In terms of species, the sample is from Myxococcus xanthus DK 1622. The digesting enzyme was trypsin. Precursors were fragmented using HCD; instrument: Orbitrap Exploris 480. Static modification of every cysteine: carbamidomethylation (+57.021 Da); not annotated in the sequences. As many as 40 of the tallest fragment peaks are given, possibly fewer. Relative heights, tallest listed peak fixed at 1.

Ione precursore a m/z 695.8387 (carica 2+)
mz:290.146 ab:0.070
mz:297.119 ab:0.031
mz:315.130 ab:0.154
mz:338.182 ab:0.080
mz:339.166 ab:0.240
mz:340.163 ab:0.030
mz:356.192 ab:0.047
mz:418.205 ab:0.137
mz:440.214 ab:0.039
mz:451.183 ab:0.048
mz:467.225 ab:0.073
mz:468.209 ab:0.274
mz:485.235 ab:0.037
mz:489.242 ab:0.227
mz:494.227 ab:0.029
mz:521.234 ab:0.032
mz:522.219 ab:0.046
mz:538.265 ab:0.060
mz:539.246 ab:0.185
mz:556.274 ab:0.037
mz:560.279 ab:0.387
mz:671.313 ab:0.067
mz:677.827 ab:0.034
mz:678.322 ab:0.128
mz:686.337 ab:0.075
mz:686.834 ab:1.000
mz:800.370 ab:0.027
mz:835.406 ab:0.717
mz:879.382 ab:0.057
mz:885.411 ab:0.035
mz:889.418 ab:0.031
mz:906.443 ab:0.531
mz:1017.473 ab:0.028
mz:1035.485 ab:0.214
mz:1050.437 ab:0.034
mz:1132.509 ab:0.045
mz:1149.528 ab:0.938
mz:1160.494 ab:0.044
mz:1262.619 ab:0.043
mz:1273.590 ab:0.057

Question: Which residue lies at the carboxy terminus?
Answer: Arginine [R].

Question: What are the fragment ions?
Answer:
ion	m/z
y(2) +DR	290.146
y(3) +Q	418.205
y(4) +A	489.242
y(5) +A	560.279
y(7) +FQ	835.406
y(8) +A	906.443
y(9) +E	1035.485
y(10) +N	1149.528
y(11) +I	1262.619
b(3) +QIN	356.192
b(4) +E	485.235
b(5) +A	556.274
y(6)-NH3	671.313
y(8)-NH3	889.418
y(9)-H2O	1017.473
y(10)-NH3	1132.509
b(3)-H2O	338.182
b(3)-NH3	339.166
b(4)-H2O	467.225
b(4)-NH3	468.209
b(5)-H2O	538.265
b(5)-NH3	539.246
b(8)-NH3	885.411
precursor-H2O^2	686.834
NEA-H2O internal	297.119
NEA internal	315.130

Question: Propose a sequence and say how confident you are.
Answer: QINEAFQAAQDR
Certainty: 99%

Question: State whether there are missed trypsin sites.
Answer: Missed cleavages: none.